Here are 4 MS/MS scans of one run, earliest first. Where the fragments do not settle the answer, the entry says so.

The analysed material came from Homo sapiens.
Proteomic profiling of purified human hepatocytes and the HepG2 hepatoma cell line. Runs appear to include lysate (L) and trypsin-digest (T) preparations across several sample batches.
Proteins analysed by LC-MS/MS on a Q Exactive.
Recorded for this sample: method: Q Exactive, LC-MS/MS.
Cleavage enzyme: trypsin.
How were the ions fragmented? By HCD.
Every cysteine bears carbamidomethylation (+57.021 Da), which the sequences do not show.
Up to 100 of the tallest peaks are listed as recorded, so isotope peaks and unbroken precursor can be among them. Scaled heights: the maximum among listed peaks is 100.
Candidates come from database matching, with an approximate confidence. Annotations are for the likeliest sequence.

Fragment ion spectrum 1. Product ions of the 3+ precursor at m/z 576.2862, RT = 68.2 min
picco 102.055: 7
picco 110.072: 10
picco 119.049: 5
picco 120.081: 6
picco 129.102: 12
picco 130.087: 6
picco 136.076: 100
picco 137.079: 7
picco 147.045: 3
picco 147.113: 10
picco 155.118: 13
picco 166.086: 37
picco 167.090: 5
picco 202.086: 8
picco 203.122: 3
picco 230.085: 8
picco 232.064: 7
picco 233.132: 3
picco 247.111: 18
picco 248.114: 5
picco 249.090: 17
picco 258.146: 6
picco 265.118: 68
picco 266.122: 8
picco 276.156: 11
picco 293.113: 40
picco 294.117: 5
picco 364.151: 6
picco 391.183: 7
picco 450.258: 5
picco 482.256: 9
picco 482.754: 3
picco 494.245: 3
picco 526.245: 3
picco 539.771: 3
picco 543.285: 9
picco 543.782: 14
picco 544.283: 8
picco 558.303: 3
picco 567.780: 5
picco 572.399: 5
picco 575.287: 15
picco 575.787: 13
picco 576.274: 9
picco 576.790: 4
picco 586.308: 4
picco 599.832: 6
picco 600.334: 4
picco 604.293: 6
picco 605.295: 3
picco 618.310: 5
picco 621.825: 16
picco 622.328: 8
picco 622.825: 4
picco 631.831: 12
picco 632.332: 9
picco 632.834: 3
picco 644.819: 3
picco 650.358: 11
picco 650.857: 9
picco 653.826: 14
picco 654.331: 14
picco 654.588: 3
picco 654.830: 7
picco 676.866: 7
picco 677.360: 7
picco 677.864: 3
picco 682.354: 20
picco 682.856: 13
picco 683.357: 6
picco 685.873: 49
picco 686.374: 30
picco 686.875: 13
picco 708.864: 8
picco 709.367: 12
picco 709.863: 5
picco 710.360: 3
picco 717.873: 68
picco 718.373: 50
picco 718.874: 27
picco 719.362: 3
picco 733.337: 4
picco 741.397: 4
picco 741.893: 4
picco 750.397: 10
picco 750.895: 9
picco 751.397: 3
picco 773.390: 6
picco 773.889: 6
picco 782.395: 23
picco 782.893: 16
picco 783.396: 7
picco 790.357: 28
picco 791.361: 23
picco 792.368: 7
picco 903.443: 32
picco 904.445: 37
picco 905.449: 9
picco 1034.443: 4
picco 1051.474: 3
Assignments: {"147.113": "y1", "572.399": "y4", "482.256": "y7 2+", "539.771": "y8 2+", "631.831": "y10 2+", "682.354": "y11 2+", "717.873": "y12 2+", "782.395": "y13 2+", "293.113": "b2", "364.151": "b3", "129.102": "y1-H2O", "130.087": "y1-NH3", "450.258": "y7-CH4SO 2+", "599.832": "y10-CH4SO 2+", "650.358": "y11-CH4SO 2+", "685.873": "y12-CH4SO 2+", "708.864": "y12-H2O 2+", "709.367": "y12-NH3 2+", "750.397": "y13-CH4SO 2+", "773.390": "y13-H2O 2+", "265.118": "a2", "102.055": "imm(E)", "136.076": "imm(Y)", "137.079": "imm(Y) M+1", "266.122": "a2 M+1", "294.117": "b2 M+1", "482.754": "y7 2+ M+1", "600.334": "y10-CH4SO 2+ M+1", "632.332": "y10 2+ M+1", "632.834": "y10 2+ M+2", "650.857": "y11-CH4SO 2+ M+1", "682.856": "y11 2+ M+1", "683.357": "y11 2+ M+2", "686.374": "y12-CH4SO 2+ M+1", "686.875": "y12-CH4SO 2+ M+2", "709.863": "y12-NH3 2+ M+1", "710.360": "y12-NH3 2+ M+2", "718.373": "y12 2+ M+1", "718.874": "y12 2+ M+2", "750.895": "y13-CH4SO 2+ M+1", "751.397": "y13-CH4SO 2+ M+2", "773.889": "y13-H2O 2+ M+1", "782.893": "y13 2+ M+1", "783.396": "y13 2+ M+2"}
First choice: YEATIADM[Oxidation]EDRLRK, near certain, 99%
Elemental formula: C72H119N21O26S
Monoisotopic mass: 1725.8356 Da
Precursor mass error: +0.7 ppm
Explained intensity: 58%
Cleavages seen: 8 of 13
Probably mixed in: VM[Oxidation]IGENVDEK, 2+, precursor 575.28. Ions: b2 247.111, y2 276.156, y3 391.183, y5 604.293, y6 733.337, y7 790.357, y8 903.443

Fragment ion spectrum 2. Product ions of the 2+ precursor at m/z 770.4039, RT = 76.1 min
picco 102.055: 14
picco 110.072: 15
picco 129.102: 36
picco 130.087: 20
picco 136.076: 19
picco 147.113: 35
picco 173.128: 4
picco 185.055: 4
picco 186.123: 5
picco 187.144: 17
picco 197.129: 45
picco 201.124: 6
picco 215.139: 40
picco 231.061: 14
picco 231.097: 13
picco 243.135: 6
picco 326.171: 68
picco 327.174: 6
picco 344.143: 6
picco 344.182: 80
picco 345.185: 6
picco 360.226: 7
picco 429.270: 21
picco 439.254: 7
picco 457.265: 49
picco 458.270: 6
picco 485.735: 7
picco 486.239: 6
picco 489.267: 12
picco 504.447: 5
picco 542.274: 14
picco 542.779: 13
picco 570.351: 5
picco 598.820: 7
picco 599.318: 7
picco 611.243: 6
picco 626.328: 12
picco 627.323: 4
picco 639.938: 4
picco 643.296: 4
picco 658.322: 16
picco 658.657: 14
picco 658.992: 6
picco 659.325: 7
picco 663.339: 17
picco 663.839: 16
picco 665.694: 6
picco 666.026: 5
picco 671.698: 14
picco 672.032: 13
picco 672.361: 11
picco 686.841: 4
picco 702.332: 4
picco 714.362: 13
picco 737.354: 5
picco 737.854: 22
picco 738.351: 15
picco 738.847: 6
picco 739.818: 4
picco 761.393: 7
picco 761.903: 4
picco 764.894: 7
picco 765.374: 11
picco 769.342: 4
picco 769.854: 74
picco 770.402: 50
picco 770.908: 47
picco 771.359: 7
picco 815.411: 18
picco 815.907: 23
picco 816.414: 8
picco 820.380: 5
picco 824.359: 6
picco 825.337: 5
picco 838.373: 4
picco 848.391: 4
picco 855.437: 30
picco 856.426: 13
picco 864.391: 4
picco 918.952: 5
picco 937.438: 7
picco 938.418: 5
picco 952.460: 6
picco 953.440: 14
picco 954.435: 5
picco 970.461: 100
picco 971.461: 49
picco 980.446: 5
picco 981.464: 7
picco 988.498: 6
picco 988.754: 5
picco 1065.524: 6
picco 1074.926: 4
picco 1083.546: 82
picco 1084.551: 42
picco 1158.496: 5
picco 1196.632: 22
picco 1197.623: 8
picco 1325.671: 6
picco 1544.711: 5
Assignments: {"147.113": "y1", "360.226": "y3", "489.267": "y4", "626.328": "y5", "855.437": "y7", "970.461": "y8", "485.735": "y8 2+", "1083.546": "y9", "542.274": "y9 2+", "1196.632": "y10", "598.820": "y10 2+", "1325.671": "y11", "663.339": "y11 2+", "215.139": "b2", "344.182": "b3", "457.265": "b4", "570.351": "b5", "129.102": "y1-H2O", "130.087": "y1-NH3", "737.354": "y6-NH3", "952.460": "y8-H2O", "953.440": "y8-NH3", "1065.524": "y9-H2O", "197.129": "b2-H2O", "326.171": "b3-H2O", "439.254": "b4-H2O", "187.144": "a2", "429.270": "a4", "761.393": "precursor-H2O 2+", "770.402": "precursor 2+", "231.097": "TE internal", "243.135": "EI internal", "102.055": "imm(E)", "110.072": "imm(H)", "327.174": "b3-H2O M+1", "345.185": "b3 M+1", "458.270": "b4 M+1", "486.239": "y8 2+ M+1", "542.779": "y9 2+ M+1", "599.318": "y10 2+ M+1", "663.839": "y11 2+ M+1", "770.908": "precursor 2+ M+1", "954.435": "y8-NH3 M+1", "971.461": "y8 M+1", "1084.551": "y9 M+1"}
First choice: LTEIIN[Deamidated]TQHENVK, toss-up, 55% or LTEIINTQ[Deamidated]HENVK, toss-up, 45%

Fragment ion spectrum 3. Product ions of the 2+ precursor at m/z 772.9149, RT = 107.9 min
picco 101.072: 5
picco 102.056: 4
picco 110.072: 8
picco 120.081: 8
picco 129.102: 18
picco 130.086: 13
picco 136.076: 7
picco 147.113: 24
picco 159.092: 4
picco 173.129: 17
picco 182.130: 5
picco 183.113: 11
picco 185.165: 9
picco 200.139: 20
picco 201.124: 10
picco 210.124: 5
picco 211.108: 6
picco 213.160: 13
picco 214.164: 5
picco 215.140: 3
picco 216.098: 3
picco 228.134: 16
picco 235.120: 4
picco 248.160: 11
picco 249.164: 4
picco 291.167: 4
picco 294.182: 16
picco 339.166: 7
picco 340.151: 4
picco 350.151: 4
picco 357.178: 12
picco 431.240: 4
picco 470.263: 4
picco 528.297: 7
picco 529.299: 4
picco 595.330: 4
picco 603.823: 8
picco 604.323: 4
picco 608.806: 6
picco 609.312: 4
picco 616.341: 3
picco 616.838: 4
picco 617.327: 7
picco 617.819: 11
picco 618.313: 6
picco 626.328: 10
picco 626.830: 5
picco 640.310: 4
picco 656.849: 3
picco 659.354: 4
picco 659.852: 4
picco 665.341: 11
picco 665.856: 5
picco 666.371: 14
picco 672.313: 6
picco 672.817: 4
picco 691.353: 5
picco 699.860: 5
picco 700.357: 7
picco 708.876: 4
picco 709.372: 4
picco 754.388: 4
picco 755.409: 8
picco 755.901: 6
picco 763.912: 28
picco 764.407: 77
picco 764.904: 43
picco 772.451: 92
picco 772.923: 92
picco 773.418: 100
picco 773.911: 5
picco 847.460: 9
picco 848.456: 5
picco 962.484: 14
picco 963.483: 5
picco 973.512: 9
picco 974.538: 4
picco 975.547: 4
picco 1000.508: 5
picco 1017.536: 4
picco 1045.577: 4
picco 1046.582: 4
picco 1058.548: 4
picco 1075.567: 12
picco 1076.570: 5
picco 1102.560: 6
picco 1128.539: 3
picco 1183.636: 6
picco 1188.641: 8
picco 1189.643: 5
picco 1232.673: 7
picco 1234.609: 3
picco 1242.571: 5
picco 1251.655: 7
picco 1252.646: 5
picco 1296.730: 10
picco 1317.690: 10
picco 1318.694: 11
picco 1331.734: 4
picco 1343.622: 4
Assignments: {"147.113": "y1", "294.182": "y2", "431.240": "y3", "528.297": "y4", "691.353": "y5", "847.460": "y6", "962.484": "y7", "1075.567": "y8", "1188.641": "y9", "1317.690": "y10", "659.354": "y10 2+", "708.876": "y11 2+", "228.134": "b2", "357.178": "b3", "470.263": "b4", "1017.536": "b8", "1251.655": "b10", "626.328": "b10 2+", "699.860": "b11 2+", "129.102": "y1-H2O", "130.086": "y1-NH3", "1058.548": "y8-NH3", "210.124": "b2-H2O", "211.108": "b2-NH3", "339.166": "b3-H2O", "340.151": "b3-NH3", "1000.508": "b8-NH3", "1234.609": "b10-NH3", "617.327": "b10-H2O 2+", "617.819": "b10-NH3 2+", "101.072": "a1", "200.139": "a2", "763.912": "precursor-H2O 2+", "764.407": "precursor-NH3 2+", "235.120": "PH internal", "102.056": "imm(E)", "110.072": "imm(H)", "120.081": "imm(F)", "136.076": "imm(Y)", "529.299": "y4 M+1", "626.830": "b10 2+ M+1", "659.852": "y10 2+ M+1", "700.357": "b11 2+ M+1", "709.372": "y11 2+ M+1", "764.904": "precursor-NH3 2+ M+1", "848.456": "y6 M+1", "963.483": "y7 M+1", "1076.570": "y8 M+1", "1189.643": "y9 M+1", "1318.694": "y10 M+1"}
First choice: QVEILN[Deamidated]RYPHFK, near certain, 99%
Elemental formula: C72H109N19O19
Monoisotopic mass: 1543.8147 Da
Precursor mass error: +0.3 ppm
Explained intensity: 47%
Cleavages seen: 11 of 11

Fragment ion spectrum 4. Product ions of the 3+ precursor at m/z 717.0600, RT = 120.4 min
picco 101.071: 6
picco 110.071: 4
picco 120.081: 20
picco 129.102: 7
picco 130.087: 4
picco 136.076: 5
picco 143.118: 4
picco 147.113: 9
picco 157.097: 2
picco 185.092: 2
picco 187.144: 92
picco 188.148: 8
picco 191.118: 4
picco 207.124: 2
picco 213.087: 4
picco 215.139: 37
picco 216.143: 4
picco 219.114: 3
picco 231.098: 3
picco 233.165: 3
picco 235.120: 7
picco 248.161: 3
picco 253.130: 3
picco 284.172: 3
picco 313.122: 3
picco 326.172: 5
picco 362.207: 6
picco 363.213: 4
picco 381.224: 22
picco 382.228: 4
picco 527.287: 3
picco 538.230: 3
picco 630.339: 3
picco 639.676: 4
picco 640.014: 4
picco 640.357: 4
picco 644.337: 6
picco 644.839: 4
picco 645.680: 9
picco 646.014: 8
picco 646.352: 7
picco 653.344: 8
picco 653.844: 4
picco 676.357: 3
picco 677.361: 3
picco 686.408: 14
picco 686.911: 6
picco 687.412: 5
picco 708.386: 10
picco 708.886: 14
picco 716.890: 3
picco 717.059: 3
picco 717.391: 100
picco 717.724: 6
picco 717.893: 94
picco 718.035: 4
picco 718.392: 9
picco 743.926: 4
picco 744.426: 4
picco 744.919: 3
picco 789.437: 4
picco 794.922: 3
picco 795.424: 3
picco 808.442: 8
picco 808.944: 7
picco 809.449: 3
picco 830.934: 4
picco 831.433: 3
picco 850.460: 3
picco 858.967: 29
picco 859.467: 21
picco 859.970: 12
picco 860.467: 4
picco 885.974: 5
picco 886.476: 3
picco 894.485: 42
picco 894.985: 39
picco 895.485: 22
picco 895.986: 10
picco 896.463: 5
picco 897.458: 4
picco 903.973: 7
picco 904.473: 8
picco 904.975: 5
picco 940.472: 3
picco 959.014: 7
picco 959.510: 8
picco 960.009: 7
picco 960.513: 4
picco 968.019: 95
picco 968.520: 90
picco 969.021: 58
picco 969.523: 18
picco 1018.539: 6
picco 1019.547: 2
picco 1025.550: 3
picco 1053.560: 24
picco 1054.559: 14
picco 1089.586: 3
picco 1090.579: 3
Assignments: {"147.113": "y1", "248.161": "y2", "686.408": "y12 2+", "743.926": "y13 2+", "808.442": "y14 2+", "858.967": "y15 2+", "894.485": "y16 2+", "968.019": "y17 2+", "645.680": "y17 3+", "215.139": "b2", "362.207": "b3", "129.102": "y1-H2O", "130.087": "y1-NH3", "850.460": "y15-NH3 2+", "885.974": "y16-NH3 2+", "959.014": "y17-H2O 2+", "187.144": "a2", "717.059": "precursor 3+", "191.118": "FA-CO internal", "213.087": "TE-H2O internal", "219.114": "FA internal", "231.098": "TE internal", "101.071": "imm(Q)", "120.081": "imm(F)", "188.148": "a2 M+1", "216.143": "b2 M+1", "646.014": "y17 3+ M+1", "646.352": "y17 3+ M+2", "686.911": "y12 2+ M+1", "687.412": "y12 2+ M+2", "744.426": "y13 2+ M+1", "808.944": "y14 2+ M+1", "809.449": "y14 2+ M+2", "859.467": "y15 2+ M+1", "859.970": "y15 2+ M+2", "860.467": "y15 2+ M+3", "886.476": "y16-NH3 2+ M+1", "894.985": "y16 2+ M+1", "895.485": "y16 2+ M+2", "895.986": "y16 2+ M+3", "959.510": "y17-H2O 2+ M+1", "960.009": "y17-H2O 2+ M+2", "960.513": "y17-H2O 2+ M+3", "968.520": "y17 2+ M+1", "969.021": "y17 2+ M+2", "969.523": "y17 2+ M+3"}
First choice: TLFATEDALEVRRQSLATK, near certain, 99%
Elemental formula: C93H157N27O31
Monoisotopic mass: 2148.1539 Da
Precursor mass error: +2.0 ppm
Explained intensity: 62%
Cleavages seen: 8 of 18